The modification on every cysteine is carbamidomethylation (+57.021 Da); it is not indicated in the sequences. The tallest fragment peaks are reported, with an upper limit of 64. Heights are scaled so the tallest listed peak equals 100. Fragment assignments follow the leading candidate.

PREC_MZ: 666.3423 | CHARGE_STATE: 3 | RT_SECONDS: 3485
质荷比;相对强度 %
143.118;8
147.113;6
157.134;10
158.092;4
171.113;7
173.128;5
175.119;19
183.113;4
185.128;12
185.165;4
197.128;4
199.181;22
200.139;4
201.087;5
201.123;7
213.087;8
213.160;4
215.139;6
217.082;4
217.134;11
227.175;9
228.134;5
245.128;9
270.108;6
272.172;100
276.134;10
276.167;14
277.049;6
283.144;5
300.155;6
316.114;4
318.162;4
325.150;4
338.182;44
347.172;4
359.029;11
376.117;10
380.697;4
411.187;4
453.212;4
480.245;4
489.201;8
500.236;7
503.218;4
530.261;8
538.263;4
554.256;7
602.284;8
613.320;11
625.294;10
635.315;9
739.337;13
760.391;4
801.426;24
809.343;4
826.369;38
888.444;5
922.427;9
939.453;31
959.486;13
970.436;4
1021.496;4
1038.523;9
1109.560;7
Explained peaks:
175.12 y1 +R
338.18 y2 +Y
453.21 y3 +D
554.26 y4 +T
625.29 y5 +A
739.34 y6 +N
826.37 y7 +S
939.45 y8 +L
1038.52 y9 +V
1109.56 y10 +A
185.13 b2 +IA
500.24 b5 +EGE
613.32 b6 +I
760.39 b7 +F
888.44 b8 +Q
959.49 b9 +A
158.09 y1-NH3
809.34 y7-NH3
922.43 y8-NH3
1021.50 y9-NH3
157.13 a2
143.12 int(AV-CO)
171.11 int(AV)
173.13 int(LS-CO)
183.11 int(LS-H2O)
185.17 int(VL-CO)
201.09 int(AE)
201.12 int(LS)
213.16 int(VL)
217.08 int(TD)
276.13 int(FQ)
300.16 int(GEI)
316.11 int(EGE)
347.17 int(FQA)
Match: IAEGEIFQAVLSNATDYR
Estimated confidence: 0.99
Modified residues: none
Chemical formula: C88H137N23O30
Theoretical neutral mass: 1995.9902 Da
Precursor mass error: +7.5 ppm
Bond coverage: 14 of 17
From protein: Anthranilate synthase component 1 (trpE, O27692)
Protein positions: 200-217
Taxon: Methanothermobacter thermautotrophicus
Neutral mass: 1996.005 Da

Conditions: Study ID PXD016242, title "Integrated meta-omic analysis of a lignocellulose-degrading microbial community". Sample details: organism: SEM1b microbial consortium (Ruminiclostridium thermocellum, Coprothermobacter proteolyticus, Methanothermobacter thermautotrophicus and others); material: cells from culture; medium: spruce cellulose medium; time: 23 h. Cleaved with trypsin. Acquisition details: instrument Q Exactive, fragmentation HCD.